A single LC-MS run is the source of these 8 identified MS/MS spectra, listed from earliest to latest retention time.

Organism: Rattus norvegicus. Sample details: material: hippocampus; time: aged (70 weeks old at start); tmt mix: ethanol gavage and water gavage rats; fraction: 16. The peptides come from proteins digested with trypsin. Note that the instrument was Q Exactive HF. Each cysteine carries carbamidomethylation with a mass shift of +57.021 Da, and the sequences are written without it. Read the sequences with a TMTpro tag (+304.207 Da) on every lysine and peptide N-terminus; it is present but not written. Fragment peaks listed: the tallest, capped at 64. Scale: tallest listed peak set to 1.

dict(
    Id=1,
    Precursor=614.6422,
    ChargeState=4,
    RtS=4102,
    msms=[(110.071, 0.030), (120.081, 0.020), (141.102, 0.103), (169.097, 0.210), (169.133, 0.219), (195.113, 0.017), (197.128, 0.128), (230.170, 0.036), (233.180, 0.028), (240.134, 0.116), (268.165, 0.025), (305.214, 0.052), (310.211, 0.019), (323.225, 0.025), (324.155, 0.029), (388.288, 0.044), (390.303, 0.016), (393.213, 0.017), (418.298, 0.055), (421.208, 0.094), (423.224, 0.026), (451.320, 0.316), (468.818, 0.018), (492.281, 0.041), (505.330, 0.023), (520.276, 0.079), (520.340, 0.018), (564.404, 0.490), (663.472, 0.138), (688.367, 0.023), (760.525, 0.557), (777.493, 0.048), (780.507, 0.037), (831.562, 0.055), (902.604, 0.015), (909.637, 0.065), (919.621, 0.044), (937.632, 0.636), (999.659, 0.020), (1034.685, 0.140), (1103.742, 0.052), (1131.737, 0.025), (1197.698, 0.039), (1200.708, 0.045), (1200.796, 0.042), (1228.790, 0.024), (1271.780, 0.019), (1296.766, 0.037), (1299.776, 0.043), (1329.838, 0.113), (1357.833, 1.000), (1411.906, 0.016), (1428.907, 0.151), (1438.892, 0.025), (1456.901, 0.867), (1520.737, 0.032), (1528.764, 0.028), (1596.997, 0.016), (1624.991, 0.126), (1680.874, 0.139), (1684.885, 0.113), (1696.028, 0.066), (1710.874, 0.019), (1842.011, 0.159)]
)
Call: ISKPPPEVPAAPVLK
Conf.: 0.99
Calculated mass: 2454.5396 Da
Identified fragments: 1357.833 -> b(7); 1456.901 -> b(8); 937.632 -> b(3); 760.525 -> y(4); 564.404 -> y(2); 451.320 -> y(1); 169.133 -> int VP-CO; 169.097 -> int PA; 1428.907 -> a(8); 1034.685 -> b(4); 663.472 -> y(3); 197.128 -> int VP; 1624.991 -> b(10); 240.134 -> int PAA; 1329.838 -> a(7); 141.102 -> int PA-CO; 421.208 -> int PPPE; 520.276 -> int PPPEV; 1696.028 -> b(11); 909.637 -> a(3); 831.562 -> y(5); 418.298 -> b(1); 305.214 -> intact tag; 1103.742 -> a(5); 919.621 -> b(3)-H2O; 1200.796 -> a(6); 324.155 -> int PPE; 423.224 -> int PPEV; 1131.737 -> b(5); 268.165 -> int VPA; 1438.892 -> b(8)-H2O; 1228.790 -> b(6); 505.330 -> b(2); 999.659 -> y(7); 310.211 -> int PVL; 520.340 -> int SK; 195.113 -> int PP; 1596.997 -> a(10); 390.303 -> a(1); 902.604 -> y(6)

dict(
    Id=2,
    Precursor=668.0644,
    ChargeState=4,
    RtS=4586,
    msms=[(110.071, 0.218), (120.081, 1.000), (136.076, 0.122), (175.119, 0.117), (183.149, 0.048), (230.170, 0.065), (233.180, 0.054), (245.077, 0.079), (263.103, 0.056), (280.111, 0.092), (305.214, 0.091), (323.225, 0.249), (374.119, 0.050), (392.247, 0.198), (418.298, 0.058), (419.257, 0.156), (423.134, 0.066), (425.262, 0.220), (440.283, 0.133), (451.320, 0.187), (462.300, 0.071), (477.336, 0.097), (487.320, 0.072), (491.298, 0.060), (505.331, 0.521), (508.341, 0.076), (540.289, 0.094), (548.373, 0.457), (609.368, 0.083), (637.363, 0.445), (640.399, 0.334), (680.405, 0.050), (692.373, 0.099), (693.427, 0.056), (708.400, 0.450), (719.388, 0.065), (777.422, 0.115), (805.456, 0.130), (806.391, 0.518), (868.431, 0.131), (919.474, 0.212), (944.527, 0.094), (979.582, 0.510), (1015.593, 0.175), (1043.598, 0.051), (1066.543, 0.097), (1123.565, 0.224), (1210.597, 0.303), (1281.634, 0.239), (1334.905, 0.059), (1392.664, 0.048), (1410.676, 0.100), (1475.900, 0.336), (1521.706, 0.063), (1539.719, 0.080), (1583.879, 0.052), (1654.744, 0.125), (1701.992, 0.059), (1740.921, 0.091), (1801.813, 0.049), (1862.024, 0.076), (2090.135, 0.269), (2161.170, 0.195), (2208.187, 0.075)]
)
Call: NAFACFDEEASGFIHEDHLR
Conf.: 0.99
Calculated mass: 2668.2301 Da
Identified fragments: 120.081 -> immonium F; 806.391 -> y(6); 708.400 -> b(4); 637.363 -> b(3); 1210.597 -> y(10); 1281.634 -> y(11); 1123.565 -> y(9); 425.262 -> y(3); 110.071 -> immonium H; 919.474 -> y(7); 419.257 -> b(1); 868.431 -> b(5); 1654.744 -> y(14); 175.119 -> y(1); 1410.676 -> y(12); 1066.543 -> y(8); 540.289 -> y(4); 305.214 -> intact tag; 609.368 -> a(3); 1539.719 -> y(13); 245.077 -> int DE; 462.300 -> a(2); 423.134 -> int CFD; 1521.706 -> y(13)-H2O; 263.103 -> int FD; 374.119 -> int DEE; 680.405 -> a(4); 1801.813 -> y(15); 1392.664 -> y(12)-H2O

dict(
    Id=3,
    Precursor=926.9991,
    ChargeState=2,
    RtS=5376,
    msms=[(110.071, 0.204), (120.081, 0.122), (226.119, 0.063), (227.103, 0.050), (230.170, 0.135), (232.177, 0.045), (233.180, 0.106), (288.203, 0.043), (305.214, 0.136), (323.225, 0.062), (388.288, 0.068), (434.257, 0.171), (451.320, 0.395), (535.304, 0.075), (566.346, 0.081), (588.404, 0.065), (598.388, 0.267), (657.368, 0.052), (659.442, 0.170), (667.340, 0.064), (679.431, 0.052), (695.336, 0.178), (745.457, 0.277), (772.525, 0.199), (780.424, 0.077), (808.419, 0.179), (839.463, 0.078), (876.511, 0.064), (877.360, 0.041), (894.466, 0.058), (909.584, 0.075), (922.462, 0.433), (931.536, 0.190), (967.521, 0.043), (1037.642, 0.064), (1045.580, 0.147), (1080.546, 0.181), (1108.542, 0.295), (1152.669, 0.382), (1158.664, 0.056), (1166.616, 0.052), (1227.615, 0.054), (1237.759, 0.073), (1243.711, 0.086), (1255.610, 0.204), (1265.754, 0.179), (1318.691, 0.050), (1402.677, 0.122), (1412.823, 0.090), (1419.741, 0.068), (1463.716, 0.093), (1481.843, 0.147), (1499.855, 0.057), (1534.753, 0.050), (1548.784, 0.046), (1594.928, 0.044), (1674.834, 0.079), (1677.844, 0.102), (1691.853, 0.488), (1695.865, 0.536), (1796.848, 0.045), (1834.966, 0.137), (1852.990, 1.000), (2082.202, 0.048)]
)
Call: ETCLNWFFK
Conf.: 0.99
Calculated mass: 1851.9839 Da
Identified fragments: 1852.990 -> precursor; 922.462 -> b(5); 451.320 -> y(1); 1108.542 -> b(6); 745.457 -> y(3); 598.388 -> y(2); 1255.610 -> b(7); 931.536 -> y(4); 1080.546 -> a(6); 808.419 -> b(4); 695.336 -> b(3); 434.257 -> b(1); 1045.580 -> y(5); 305.214 -> intact tag; 1402.677 -> b(8); 120.081 -> immonium F; 780.424 -> a(4); 535.304 -> b(2); 1419.741 -> y(8); 667.340 -> a(3); 894.466 -> a(5); 1158.664 -> y(6); 1227.615 -> a(7); 1318.691 -> y(7)

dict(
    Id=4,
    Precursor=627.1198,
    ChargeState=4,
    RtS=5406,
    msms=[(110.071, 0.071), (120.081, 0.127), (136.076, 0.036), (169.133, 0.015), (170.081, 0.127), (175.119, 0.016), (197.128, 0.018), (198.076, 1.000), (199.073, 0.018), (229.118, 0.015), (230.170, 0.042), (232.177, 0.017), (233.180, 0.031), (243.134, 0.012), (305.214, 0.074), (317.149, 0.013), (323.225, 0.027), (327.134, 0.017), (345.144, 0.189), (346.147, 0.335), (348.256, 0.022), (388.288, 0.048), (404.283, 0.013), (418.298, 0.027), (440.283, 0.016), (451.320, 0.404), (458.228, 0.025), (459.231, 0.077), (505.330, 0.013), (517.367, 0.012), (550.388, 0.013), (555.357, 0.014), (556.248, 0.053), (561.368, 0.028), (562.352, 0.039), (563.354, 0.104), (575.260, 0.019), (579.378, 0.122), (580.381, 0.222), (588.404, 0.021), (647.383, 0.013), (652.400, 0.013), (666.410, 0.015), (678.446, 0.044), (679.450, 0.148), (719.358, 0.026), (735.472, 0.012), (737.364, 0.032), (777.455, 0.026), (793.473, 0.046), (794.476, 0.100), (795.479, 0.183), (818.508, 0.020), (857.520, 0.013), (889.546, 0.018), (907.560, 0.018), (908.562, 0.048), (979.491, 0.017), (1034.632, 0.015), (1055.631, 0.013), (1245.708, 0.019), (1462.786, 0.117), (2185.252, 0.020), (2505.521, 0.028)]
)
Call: VLAFTAVGDGPPSPTIQVK
Conf.: 0.90
Calculated mass: 2504.4500 Da
Identified fragments: 451.320 -> y(1); 120.081 -> immonium F; 305.214 -> intact tag; 678.446 -> y(3); 588.404 -> b(3); 818.508 -> b(5)-H2O; 889.546 -> b(6)-H2O; 907.560 -> b(6); 404.283 -> b(1); 550.388 -> y(2); 517.367 -> b(2); 735.472 -> b(4)

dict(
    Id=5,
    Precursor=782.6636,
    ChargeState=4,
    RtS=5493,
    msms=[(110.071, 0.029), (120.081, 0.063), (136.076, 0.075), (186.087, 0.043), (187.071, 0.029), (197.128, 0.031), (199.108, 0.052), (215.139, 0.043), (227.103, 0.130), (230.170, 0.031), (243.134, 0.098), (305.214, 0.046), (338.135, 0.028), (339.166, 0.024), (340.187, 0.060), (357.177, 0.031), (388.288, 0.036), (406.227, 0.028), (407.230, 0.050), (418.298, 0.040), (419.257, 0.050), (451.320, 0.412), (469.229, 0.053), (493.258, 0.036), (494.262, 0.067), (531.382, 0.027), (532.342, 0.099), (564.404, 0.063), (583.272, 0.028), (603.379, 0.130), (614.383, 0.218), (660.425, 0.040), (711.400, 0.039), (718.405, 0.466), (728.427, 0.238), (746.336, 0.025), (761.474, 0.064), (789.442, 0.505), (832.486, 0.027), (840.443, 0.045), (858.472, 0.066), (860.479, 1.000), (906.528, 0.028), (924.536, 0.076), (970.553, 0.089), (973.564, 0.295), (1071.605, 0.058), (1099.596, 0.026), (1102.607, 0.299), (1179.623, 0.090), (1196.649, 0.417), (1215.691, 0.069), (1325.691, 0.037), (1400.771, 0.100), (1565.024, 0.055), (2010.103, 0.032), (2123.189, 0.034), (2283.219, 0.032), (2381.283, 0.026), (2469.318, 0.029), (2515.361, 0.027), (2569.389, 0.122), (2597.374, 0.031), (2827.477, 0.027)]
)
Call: NLADAAIEINADSSLEPELENYK
Conf.: 0.99
Calculated mass: 3126.6218 Da
Identified fragments: 860.479 -> b(6); 789.442 -> b(5); 718.405 -> b(4); 1196.649 -> y(7); 451.320 -> y(1); 1102.607 -> b(8); 973.564 -> b(7); 728.427 -> y(3); 614.383 -> y(2); 227.103 -> int EP; 603.379 -> b(3); 1400.771 -> b(11); 532.342 -> b(2); 243.134 -> int IE; 1179.623 -> y(7)-NH3; 970.553 -> y(5); 136.076 -> immonium Y; 1215.691 -> b(9); 340.187 -> int LEP; 469.229 -> int LEPE; 199.108 -> int EP-CO; 419.257 -> b(1); 305.214 -> intact tag; 840.443 -> y(4)-NH3; 215.139 -> int IE-CO; 186.087 -> int NA; 711.400 -> y(3)-NH3; 1325.691 -> y(8); 357.177 -> int EIN; 187.071 -> int AD; 583.272 -> int PELEN; 832.486 -> a(6); 1099.596 -> y(6); 746.336 -> int PELENY; 339.166 -> int EIN-H2O

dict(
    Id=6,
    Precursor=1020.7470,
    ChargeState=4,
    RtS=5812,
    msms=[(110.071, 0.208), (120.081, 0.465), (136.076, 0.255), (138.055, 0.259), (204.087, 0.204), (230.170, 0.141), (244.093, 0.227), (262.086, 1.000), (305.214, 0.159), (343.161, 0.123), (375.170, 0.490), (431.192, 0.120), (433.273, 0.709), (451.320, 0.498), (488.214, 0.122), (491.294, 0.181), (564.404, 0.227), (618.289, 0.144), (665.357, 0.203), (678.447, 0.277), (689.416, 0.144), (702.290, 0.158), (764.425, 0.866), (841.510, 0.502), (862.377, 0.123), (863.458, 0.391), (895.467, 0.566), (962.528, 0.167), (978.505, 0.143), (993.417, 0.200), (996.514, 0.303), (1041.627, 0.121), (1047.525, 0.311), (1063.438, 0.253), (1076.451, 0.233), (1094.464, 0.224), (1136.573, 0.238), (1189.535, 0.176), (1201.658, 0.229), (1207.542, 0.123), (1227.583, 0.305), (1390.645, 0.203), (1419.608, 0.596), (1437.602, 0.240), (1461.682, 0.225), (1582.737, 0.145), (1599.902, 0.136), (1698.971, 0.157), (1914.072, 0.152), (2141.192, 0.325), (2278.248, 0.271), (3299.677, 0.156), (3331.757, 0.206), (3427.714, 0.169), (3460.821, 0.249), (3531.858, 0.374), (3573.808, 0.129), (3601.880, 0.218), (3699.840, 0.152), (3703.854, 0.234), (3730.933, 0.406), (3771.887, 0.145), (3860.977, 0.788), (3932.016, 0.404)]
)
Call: SSWVMTCAYAPSGNYVACGGLDNICSIYNLK
Conf.: 0.90
Calculated mass: 4078.9546 Da
Identified fragments: 764.425 -> b(4); 895.467 -> b(5); 841.510 -> y(4); 451.320 -> y(1); 1227.583 -> b(8); 996.514 -> b(6); 678.447 -> y(3); 136.076 -> immonium Y; 1201.658 -> y(7); 564.404 -> y(2); 1461.682 -> b(10); 1390.645 -> b(9); 665.357 -> b(3); 305.214 -> intact tag; 618.289 -> int PSGNYV; 978.505 -> b(6)-H2O; 343.161 -> int LDN; 1041.627 -> y(6)

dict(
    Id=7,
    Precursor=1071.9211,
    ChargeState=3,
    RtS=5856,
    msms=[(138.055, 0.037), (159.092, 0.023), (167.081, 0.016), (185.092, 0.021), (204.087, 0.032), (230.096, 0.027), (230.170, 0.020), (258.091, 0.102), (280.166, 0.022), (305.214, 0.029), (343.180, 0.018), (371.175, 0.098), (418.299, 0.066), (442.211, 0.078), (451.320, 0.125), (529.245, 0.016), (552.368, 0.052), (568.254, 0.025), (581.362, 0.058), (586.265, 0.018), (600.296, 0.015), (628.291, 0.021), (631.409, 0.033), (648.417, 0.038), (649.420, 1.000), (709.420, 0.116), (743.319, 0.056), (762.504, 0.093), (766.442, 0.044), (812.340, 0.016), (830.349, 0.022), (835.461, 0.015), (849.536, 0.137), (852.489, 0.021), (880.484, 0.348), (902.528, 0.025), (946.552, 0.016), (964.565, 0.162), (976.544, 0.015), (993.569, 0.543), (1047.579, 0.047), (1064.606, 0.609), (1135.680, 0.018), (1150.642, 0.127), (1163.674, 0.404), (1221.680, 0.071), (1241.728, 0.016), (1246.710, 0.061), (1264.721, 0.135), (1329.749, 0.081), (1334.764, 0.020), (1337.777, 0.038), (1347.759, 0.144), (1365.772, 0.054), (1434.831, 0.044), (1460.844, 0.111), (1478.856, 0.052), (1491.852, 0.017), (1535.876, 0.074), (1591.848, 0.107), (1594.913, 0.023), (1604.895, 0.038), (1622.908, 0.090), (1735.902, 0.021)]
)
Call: LYQGNLAVTTLGSPCLAWDSLPTK
Conf.: 0.99
Calculated mass: 3212.7401 Da
Identified fragments: 649.420 -> y(3); 1064.606 -> b(7); 993.569 -> b(6); 1163.674 -> b(8); 880.484 -> b(5); 964.565 -> y(6); 1347.759 -> b(10)-H2O; 849.536 -> y(5); 1264.721 -> b(9); 1150.642 -> y(7); 451.320 -> y(1); 709.420 -> b(3); 1460.844 -> b(11)-H2O; 1591.848 -> y(11); 258.091 -> int PC; 371.175 -> int PCL; 762.504 -> y(4); 1622.908 -> b(13); 442.211 -> int PCLA; 1535.876 -> b(12); 1221.680 -> y(8); 418.299 -> b(1); 1246.710 -> b(9)-H2O; 581.362 -> b(2); 743.319 -> int PCLAWD; 1365.772 -> b(10); 552.368 -> y(2); 1478.856 -> b(11); 1047.579 -> b(7)-NH3; 766.442 -> b(4); 1337.777 -> a(10); 1604.895 -> b(13)-H2O; 631.409 -> y(3)-H2O; 305.214 -> intact tag; 230.096 -> int PC-CO; 159.092 -> immonium W; 1594.913 -> a(13); 1735.902 -> y(13); 185.092 -> int SP; 628.291 -> int PCLAW; 852.489 -> a(5); 1334.764 -> y(9); 1135.680 -> a(8); 946.552 -> y(6)-H2O; 167.081 -> int SP-H2O; 976.544 -> b(6)-NH3

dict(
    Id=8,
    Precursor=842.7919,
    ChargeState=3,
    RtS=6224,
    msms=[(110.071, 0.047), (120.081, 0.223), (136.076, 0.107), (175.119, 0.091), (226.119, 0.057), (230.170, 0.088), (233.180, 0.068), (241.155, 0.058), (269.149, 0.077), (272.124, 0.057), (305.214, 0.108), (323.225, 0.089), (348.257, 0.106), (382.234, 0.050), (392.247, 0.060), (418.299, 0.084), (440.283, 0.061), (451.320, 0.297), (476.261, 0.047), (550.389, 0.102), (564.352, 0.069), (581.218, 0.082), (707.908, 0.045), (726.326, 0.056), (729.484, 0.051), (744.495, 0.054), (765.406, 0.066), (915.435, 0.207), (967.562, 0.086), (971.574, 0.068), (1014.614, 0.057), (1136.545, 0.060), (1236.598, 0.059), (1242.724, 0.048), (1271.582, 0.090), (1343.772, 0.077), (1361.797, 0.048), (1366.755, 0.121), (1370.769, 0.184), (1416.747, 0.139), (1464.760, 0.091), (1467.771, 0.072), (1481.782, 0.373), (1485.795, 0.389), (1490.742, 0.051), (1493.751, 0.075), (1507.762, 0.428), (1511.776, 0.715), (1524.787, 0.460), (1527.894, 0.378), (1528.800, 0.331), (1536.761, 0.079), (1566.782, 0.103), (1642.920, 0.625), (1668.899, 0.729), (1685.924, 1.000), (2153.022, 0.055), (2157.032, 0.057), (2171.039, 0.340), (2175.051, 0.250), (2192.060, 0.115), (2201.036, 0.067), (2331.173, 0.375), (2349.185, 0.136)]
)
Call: LTPILCDGTTTFVDLVPGFR
Conf.: 0.90
Calculated mass: 2525.3524 Da
Identified fragments: 120.081 -> immonium F; 305.214 -> intact tag; 175.119 -> y(1); 418.299 -> b(1); 729.484 -> b(4); 476.261 -> y(4)